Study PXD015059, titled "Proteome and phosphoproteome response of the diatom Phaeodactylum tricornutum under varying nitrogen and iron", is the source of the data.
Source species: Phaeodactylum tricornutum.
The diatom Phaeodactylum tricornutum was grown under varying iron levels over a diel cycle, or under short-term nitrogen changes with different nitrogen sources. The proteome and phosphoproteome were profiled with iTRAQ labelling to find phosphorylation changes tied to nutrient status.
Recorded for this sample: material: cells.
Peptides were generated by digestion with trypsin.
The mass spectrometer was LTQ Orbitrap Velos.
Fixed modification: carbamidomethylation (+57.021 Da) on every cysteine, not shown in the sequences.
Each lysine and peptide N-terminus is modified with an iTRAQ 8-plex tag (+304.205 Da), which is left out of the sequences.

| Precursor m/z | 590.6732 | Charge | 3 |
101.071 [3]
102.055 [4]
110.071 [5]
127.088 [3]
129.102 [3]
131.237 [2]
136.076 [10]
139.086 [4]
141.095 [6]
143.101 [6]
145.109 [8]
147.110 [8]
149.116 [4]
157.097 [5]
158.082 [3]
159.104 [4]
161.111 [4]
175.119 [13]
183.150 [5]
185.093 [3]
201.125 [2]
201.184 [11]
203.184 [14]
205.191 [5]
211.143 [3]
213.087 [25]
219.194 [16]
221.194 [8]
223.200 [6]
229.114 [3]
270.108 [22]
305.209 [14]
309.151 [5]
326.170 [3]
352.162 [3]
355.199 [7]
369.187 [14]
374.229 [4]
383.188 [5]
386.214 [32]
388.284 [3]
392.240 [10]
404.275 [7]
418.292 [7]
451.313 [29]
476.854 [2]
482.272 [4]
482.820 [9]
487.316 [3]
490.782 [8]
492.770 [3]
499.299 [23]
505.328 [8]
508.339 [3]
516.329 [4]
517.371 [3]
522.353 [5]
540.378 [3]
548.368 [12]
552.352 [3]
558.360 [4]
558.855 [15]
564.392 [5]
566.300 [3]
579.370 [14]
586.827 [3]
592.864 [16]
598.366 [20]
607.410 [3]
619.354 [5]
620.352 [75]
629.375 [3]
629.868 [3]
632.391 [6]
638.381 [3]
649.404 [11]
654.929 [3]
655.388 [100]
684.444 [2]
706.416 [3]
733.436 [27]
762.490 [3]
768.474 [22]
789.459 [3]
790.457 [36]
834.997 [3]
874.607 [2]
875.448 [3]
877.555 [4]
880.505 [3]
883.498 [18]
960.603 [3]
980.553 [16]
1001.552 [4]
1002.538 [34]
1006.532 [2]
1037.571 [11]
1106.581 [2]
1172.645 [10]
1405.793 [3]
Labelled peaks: 175.119 = y1 +R; 386.214 = y3 +PN; 499.299 = y4 +L; 598.366 = y5 +V; 655.388 = y6 +G; 768.474 = y7 +I; 883.498 = y8 +D; 980.553 = y9 +P; 490.782 = y9++; 1037.571 = y10 +G; 392.240 = b1 +S; 505.328 = b2 +L; 620.352 = b3 +D; 733.436 = b4 +L; 790.457 = b5 +G; 1002.538 = b7 +PD; 1172.645 = b9 +IG; 369.187 = y3-NH3; 482.272 = y4-NH3; 487.316 = b2-H2O; 129.102 = internal-GV-CO; 157.097 = internal-GV; 183.150 = internal-LP-CO; 185.093 = internal-PD-CO; 211.143 = internal-LP; 213.087 = internal-PD; 270.108 = internal-GPD; 326.170 = internal-PDI
Call: SLDLGPDIGVLPNR (confidence 0.99)
Molecular formula: C71[13C]7H132N21[15N]O24 | Calculated monoisotopic mass: 1768.9990 Da | Explained intensity: 58% | Cleavages seen: 12 of 13 | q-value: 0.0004 | Protein match: Uncharacterized protein (PTTT1_LOCUS29383, A0A8J9S9K5) | Protein's organism: Phaeodactylum tricornutum | Order not fixed by the main ion series: P12-N13